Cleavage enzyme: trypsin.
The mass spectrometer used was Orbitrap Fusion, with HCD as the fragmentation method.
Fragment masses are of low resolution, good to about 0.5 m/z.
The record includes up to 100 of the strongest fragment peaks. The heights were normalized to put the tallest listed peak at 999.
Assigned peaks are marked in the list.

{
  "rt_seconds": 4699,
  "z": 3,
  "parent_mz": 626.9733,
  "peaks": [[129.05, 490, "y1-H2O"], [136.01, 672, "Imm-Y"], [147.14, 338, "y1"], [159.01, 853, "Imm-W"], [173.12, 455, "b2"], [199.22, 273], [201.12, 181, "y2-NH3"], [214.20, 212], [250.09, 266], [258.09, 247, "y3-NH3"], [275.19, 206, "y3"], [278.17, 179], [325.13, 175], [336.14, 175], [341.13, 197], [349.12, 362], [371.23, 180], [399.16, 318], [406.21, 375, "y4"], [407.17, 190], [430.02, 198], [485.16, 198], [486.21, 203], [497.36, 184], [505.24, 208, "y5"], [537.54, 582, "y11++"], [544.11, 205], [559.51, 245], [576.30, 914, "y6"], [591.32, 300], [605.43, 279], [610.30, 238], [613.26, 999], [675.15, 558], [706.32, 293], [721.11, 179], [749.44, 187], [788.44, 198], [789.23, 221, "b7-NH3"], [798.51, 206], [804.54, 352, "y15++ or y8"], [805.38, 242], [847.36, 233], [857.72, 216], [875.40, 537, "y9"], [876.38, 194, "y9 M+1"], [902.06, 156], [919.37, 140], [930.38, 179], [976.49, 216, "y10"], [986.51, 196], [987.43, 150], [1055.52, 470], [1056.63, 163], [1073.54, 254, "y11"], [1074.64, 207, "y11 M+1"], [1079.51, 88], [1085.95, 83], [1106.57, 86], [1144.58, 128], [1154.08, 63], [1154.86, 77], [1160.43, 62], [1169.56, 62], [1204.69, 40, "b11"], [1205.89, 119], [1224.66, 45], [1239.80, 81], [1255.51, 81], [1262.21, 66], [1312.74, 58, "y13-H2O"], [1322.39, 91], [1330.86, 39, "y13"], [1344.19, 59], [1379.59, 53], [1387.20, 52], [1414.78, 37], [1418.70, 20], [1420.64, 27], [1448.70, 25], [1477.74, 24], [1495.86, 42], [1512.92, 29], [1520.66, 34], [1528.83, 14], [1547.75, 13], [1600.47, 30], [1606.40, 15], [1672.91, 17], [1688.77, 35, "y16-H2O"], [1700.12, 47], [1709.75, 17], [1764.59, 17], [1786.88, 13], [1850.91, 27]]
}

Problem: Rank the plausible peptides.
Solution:
#1 GDVNYAWPTAEVAVMGAK [99%]

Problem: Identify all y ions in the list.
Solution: y1, y3, y4, y5, y6, y9, y10, y11 and y13.

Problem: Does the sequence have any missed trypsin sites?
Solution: None present.

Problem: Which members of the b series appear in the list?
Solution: b2 and b11.